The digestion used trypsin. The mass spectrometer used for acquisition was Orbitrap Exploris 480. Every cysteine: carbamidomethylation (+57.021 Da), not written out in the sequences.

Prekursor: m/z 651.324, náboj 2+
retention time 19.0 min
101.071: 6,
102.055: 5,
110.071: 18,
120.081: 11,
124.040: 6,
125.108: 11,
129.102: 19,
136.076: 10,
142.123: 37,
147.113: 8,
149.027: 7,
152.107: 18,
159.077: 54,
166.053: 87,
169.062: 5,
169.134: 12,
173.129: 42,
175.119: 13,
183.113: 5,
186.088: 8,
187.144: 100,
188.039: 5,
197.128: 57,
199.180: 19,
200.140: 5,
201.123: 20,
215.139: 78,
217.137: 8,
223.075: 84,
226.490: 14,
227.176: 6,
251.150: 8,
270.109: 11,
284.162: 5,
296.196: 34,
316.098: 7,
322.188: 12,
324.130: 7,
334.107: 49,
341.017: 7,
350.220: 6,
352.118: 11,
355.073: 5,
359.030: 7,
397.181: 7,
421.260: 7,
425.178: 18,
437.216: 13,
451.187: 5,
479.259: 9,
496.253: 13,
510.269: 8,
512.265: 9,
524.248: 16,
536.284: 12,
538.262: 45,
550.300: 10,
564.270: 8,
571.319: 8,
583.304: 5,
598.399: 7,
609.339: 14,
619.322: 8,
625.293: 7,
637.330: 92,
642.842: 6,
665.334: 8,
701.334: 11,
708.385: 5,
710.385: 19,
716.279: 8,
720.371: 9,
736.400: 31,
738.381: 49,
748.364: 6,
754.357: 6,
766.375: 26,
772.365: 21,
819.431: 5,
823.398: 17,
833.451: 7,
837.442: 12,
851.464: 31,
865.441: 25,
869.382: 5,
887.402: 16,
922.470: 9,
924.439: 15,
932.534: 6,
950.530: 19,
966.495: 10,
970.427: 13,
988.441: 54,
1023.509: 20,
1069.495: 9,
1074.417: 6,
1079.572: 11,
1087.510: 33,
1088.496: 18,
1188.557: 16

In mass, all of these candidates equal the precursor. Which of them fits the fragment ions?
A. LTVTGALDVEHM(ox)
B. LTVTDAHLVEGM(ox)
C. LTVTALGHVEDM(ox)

Candidate B.

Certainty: very strong
Fragment matches: [(187.144, "a2"), (637.330, "y6-CH4SO"), (166.053, "y1"), (223.075, "y2"), (215.139, "b2"), (197.128, "b2-H2O"), (988.441, "y9"), (159.077, "y2-CH4SO"), (738.381, "b7"), (334.107, "y3-H2O"), (173.129, "int. TV-CO"), (296.196, "b3-H2O"), (1087.510, "y10"), (851.464, "b8"), (772.365, "y7"), (1023.509, "y10-CH4SO"), (201.123, "int. TV"), (950.530, "b9"), (710.385, "a7"), (425.178, "int. TDAH"), (110.071, "H immonium"), (823.398, "y8-CH4SO"), (887.402, "y8"), (1188.557, "y11"), (924.439, "y9-CH4SO"), (970.427, "y9-H2O"), (437.216, "int. DAHL"), (322.188, "int. AHL"), (701.334, "y6"), (1079.572, "b10"), (352.118, "y3"), (1069.495, "y10-H2O"), (720.371, "b7-H2O"), (479.259, "int. HLVE"), (251.150, "int. HL"), (619.322, "parent-CH4SO²⁺"), (564.270, "y5"), (324.130, "int. DAH"), (833.451, "b8-H2O"), (421.260, "int. AHLV"), (754.357, "y7-H2O"), (350.220, "int. HLV"), (451.187, "y4"), (583.304, "b6-H2O"), (183.113, "int. TV-H2O"), (869.382, "y8-H2O"), (102.055, "E immonium")]